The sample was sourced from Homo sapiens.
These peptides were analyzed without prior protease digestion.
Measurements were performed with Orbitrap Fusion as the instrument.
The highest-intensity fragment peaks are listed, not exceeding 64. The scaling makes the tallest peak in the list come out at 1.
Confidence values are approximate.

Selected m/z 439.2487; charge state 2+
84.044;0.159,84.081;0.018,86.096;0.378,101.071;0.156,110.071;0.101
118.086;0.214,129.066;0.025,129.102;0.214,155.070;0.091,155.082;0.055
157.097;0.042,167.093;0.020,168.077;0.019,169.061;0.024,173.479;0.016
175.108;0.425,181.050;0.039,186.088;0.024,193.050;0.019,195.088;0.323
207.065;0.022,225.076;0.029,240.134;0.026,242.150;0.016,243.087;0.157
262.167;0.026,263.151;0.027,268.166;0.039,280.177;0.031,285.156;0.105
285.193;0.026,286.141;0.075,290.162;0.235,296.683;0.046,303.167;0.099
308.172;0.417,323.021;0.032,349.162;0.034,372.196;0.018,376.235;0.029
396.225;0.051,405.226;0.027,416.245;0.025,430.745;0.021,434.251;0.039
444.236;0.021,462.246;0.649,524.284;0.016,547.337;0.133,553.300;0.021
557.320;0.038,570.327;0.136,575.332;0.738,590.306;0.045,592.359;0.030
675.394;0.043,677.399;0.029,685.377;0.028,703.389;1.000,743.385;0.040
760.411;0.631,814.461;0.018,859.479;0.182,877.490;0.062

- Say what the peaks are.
  84.044: Q-17 immonium; 86.096: L/I immonium; 101.071: Q immonium; 110.071: H immonium; 118.086: y1; 155.082: PG internal; 157.097: y2-18; 167.093: a2; 175.108: y2; 186.088: QG internal; 195.088: b2; 242.150: LQ internal; 268.166: GIP internal; 280.177: a3; 285.156: y3-18; 286.141: y3-17; 290.162: b3-18; 303.167: y3; 308.172: b3; 372.196: b8-17^2; 396.225: PGLQ internal; 405.226: b4; 434.251: a5; 444.236: b5-18; 462.246: b5; 547.337: a6; 553.300: y6-17; 557.320: b6-18; 570.327: y6; 575.332: b6; 675.394: a7; 685.377: b7-18; 703.389: b7; 743.385: b8-17; 760.411: b8; 877.490: prec

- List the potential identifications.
  HGIPGLQGV [0.99]

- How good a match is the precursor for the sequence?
  Calc. m/z 439.2482, error +1.2 ppm.

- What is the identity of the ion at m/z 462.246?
  Assignment for m/z 462.246: b5, i.e. the first 5 residues (HGIPG), charge 1+.

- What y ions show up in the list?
  y1, y2, y3 and y6.

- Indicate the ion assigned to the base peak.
  The ion observed at m/z 703.389 is b7. It represents the first 7 residues (HGIPGLQ), charge 1+.